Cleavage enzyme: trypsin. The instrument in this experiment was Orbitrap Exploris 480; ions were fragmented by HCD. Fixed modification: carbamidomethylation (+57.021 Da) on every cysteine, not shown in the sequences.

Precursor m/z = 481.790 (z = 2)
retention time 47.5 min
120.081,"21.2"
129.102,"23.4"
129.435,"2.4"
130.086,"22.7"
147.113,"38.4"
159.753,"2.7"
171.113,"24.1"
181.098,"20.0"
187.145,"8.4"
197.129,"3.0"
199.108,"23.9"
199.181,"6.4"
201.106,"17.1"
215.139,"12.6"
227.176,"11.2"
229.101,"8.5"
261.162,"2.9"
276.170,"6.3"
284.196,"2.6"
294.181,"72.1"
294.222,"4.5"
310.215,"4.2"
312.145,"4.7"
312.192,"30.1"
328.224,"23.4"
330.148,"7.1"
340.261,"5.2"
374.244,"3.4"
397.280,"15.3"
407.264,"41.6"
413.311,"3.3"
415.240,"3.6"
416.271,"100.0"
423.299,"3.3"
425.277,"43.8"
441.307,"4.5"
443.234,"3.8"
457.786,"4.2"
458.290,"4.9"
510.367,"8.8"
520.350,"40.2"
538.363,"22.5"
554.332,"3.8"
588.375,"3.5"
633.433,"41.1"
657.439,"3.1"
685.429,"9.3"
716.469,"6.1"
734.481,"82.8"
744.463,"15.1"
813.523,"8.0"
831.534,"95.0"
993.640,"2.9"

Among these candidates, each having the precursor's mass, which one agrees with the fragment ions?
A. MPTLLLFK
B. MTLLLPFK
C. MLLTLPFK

MPTLLLFK, choice A. Tally of matched b and y ions: 11 for A, 4 for B and 4 for C.

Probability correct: 99%
Annotation:
ion	m/z
y7++	416.271
y7	831.534
y6	734.481
y2	294.181
internal PTLL	425.277
y3	407.264
y5	633.433
y4	520.350
y1	147.113
internal PTL	312.192
internal PT-CO	171.113
internal PT	199.108
y1-H2O	129.102
internal TLL	328.224
y1-NH3	130.086
internal PTLLL	538.363
imm. F	120.081
internal PT-H2O	181.098
a2	201.106
internal TL	215.139
internal LL	227.176
internal PTLLLF	685.429
b2	229.101
internal TL-CO	187.145
y7-H2O	813.523
b3	330.148
internal LL-CO	199.181
y2-H2O	276.170
y6-H2O	716.469
internal LLL	340.261
internal TLLL	441.307
internal TLL-H2O	310.215
b4	443.234
a4	415.240
internal LLF	374.244
internal TL-H2O	197.129
internal LF	261.162